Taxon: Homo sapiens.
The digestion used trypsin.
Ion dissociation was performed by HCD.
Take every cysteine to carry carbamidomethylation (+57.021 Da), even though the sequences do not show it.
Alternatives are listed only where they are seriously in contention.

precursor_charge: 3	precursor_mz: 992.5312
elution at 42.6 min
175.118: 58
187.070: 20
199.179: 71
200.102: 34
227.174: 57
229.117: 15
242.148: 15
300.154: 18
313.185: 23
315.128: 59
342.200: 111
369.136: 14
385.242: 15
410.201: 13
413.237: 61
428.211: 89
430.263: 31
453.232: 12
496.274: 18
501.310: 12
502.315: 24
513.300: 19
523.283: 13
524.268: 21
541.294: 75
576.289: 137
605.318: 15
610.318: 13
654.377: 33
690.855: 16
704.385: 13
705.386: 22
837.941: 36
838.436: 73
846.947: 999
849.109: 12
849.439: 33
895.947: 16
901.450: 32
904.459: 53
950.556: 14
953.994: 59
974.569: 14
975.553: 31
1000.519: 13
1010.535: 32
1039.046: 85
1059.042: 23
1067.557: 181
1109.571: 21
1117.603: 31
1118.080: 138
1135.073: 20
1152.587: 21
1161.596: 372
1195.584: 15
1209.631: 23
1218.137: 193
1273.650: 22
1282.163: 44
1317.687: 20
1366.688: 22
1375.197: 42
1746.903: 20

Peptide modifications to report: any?
No.

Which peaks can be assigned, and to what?
y1 175.12 | internal-DA 187.07 | a2 199.18 | internal-AQ 200.10 | b2 227.17 | internal-LD 229.12 | internal-QL 242.15 | internal-LDA 300.15 | internal-AQL 313.19 | internal-DAQ 315.13 | b3 342.20 | a4 385.24 | b4 413.24 | internal-LDAQ 428.21 | internal-PLDVA 496.27 | a5 513.30 | b5-H2O 523.28 | b5-NH3 524.27 | b5 541.29 | y5 576.29 | b6 654.38 | y12²⁺ 690.86 | y15-H2O²⁺ 837.94 | y15-NH3²⁺ 838.44 | y15²⁺ 846.95 | y16-NH3²⁺ 895.95 | y8 901.45 | y16²⁺ 904.46 | y17²⁺ 953.99 | y9 1000.52 | y18²⁺ 1010.54 | y19²⁺ 1039.05 | y20-NH3²⁺ 1059.04 | y20²⁺ 1067.56 | y21-NH3²⁺ 1109.57 | y21²⁺ 1118.08 | y22-H2O²⁺ 1152.59 | y22²⁺ 1161.60 | y23-NH3²⁺ 1209.63 | y23²⁺ 1218.14 | y24-NH3²⁺ 1273.65 | y24²⁺ 1282.16 | y25²⁺ 1317.69 | y26-NH3²⁺ 1366.69 | y26²⁺ 1375.20

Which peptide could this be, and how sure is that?
LLDAQLSTGGIVDPSKSHRVPLDVACAR
Probability correct: 0.99
Other candidates: nothing close

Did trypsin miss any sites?
2: after K16 and R19.

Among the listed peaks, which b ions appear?
b2, b3, b4, b5 and b6.

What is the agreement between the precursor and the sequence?
Since the calculated m/z is 992.5292, the error works out to +2.0 ppm.